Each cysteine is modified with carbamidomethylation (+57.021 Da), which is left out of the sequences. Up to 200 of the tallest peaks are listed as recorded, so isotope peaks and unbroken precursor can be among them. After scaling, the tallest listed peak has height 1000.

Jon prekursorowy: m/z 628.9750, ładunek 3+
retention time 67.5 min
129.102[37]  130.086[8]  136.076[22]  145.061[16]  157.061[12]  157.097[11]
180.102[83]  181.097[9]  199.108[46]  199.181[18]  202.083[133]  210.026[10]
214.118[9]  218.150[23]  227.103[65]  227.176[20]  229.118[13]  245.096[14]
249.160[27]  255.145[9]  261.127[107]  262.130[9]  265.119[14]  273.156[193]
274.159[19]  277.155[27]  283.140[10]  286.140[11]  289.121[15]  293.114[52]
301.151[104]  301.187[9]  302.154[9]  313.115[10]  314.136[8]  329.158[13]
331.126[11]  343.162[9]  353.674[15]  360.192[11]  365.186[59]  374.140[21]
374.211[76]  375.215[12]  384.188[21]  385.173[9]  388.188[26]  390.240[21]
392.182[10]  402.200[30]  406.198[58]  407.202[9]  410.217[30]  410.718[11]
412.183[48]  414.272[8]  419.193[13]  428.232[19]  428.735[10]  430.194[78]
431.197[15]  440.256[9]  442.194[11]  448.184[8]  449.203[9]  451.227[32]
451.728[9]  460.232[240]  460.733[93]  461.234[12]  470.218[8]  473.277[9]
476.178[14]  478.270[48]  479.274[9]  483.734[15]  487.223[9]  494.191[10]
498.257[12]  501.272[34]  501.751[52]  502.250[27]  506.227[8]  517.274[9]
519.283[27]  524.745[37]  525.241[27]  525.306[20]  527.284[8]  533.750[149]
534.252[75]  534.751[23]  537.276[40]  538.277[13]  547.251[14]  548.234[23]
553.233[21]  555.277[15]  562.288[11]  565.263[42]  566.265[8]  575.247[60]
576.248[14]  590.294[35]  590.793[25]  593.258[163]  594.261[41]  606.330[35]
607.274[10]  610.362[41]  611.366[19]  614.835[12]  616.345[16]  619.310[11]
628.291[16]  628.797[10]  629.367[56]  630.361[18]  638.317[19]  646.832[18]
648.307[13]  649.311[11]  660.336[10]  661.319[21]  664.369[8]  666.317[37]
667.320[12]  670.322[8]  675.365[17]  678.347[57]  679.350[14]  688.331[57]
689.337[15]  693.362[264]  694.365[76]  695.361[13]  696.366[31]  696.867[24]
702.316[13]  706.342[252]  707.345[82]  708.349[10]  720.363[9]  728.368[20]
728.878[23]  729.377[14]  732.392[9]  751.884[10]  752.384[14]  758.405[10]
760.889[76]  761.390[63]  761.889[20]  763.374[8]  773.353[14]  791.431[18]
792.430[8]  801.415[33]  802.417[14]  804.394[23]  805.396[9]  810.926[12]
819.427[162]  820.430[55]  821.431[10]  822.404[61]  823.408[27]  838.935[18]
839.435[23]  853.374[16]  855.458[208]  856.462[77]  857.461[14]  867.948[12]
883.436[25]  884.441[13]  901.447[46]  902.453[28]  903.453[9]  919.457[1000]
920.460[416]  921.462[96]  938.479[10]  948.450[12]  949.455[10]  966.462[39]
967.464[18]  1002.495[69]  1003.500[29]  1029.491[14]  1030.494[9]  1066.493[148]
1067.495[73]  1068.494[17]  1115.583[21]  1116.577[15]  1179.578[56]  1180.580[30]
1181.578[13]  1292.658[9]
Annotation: 129.10 y1-H2O+ | 130.09 y1-NH3+ | 136.08 imm(Y) | 145.06 b2+ | 157.10 GV internal | 199.11 PE-CO internal | 199.18 II-CO internal | 202.08 b3+ | 214.12 GGV internal | 218.15 y2+ | 227.10 PE internal | 227.18 II internal | 229.12 VE internal | 245.10 M(+15.99)P internal | 249.16 YI-CO internal | 261.13 IM(+15.99) internal | 262.13 IM(+15.99) internal 13C | 265.12 EY-CO internal | 273.16 a4+ | 274.16 a4+ 13C | 277.16 YI internal | 283.14 b4-H2O+ | 286.14 GVE internal | 293.11 EY internal | 301.15 b4+ | 301.19 y3-CH4SO+ | 302.15 b4+ 13C | 314.14 PES internal | 343.16 GGVE internal | 365.19 y3+ | 374.14 M(+15.99)PE internal | 374.21 IIM(+15.99) internal | 375.22 IIM(+15.99) internal 13C | 388.19 EYI-H2O internal | 390.24 YII internal | 392.18 VEY internal | 402.20 a5+ | 406.20 EYI internal | 407.20 EYI internal 13C | 412.18 b5-H2O+ | 414.27 y4-CH4SO+ | 428.23 y8-CH4SO++ | 428.74 y8-CH4SO++ 13C | 430.19 b5+ | 431.20 b5+ 13C | 442.19 PESQ internal | 449.20 GVEY internal | 451.23 y8-H2O++ | 451.73 y8-H2O++ 13C | 460.23 y8++ | 460.73 y8++ 13C | 461.23 y8++ 13C2 | 478.27 y4+ | 479.27 y4+ 13C | 487.22 IM(+15.99)PE internal | 501.75 y9-CH4SO++ | 502.25 y9-CH4SO++ 13C | 519.28 EYII internal | 524.75 y9-H2O++ | 533.75 y9++ | 534.25 y9++ 13C | 534.75 y9++ 13C2 | 537.28 YIIM(+15.99) internal | 538.28 YIIM(+15.99) internal 13C | 555.28 PESQI internal | 565.26 a6+ | 566.27 a6+ 13C | 575.25 b6-H2O+ | 576.25 b6-H2O+ 13C | 590.29 y10++ | 590.79 y10++ 13C | 593.26 b6+ | 594.26 b6+ 13C | 606.33 y5+ | 614.84 y11-CH4SO++ | 629.37 y6-CH4SO+ | 638.32 y11-NH3++ | 646.83 y11++ | 678.35 a7+ | 679.35 a7+ 13C | 688.33 b7-H2O+ | 689.34 b7-H2O+ 13C | 693.36 y6+ | 694.37 y6+ 13C | 696.37 y12-CH4SO++ | 696.87 y12-CH4SO++ 13C | 702.32 PESQIM(+15.99) internal | 706.34 b7+ | 707.35 b7+ 13C | 708.35 b7+ 13C2 | 728.37 y12++ | 758.41 y7-CH4SO+ | 791.43 a8+ | 792.43 a8+ 13C | 801.42 b8-H2O+ | 802.42 b8-H2O+ 13C | 804.39 y7-H2O+ | 805.40 y7-H2O+ 13C | 819.43 b8+ | 820.43 b8+ 13C | 821.43 b8+ 13C2 | 822.40 y7+ | 823.41 y7+ 13C | 855.46 y8-CH4SO+ | 856.46 y8-CH4SO+ 13C | 857.46 y8-CH4SO+ 13C2 | 901.45 y8-H2O+ | 902.45 y8-H2O+ 13C | 903.45 y8-H2O+ 13C2 | 919.46 y8+ | 920.46 y8+ 13C | 921.46 y8+ 13C2 | 948.45 b9-H2O+ | 949.46 b9-H2O+ 13C | 966.46 b9+ | 967.46 b9+ 13C | 1002.50 y9-CH4SO+ | 1003.50 y9-CH4SO+ 13C | 1066.49 y9+ | 1067.50 y9+ 13C | 1068.49 y9+ 13C2 | 1115.58 y10-CH4SO+ | 1116.58 y10-CH4SO+ 13C | 1179.58 y10+ | 1180.58 y10+ 13C | 1181.58 y10+ 13C2 | 1292.66 y11+
Best match: SGGVEYIIM(+15.99)PESQIM(+15.99)AK
Certainty: very strong, 99%
Theoretical neutral mass: 1883.9009 Da | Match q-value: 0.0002 | Precursor neutral mass: 1883.903 Da | Order not fixed by the main ion series: S1-G2, A16-K17

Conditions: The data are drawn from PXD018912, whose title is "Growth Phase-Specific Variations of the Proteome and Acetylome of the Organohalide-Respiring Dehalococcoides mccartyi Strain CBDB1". Taxon: Dehalococcoides mccartyi CBDB1. The sample: strain: CBDB1; material: cells; medium: carbonate-buffered synthetic medium with acetate, hydrogen and 1,2,3-trichlorobenzene. Protease for the digest: trypsin.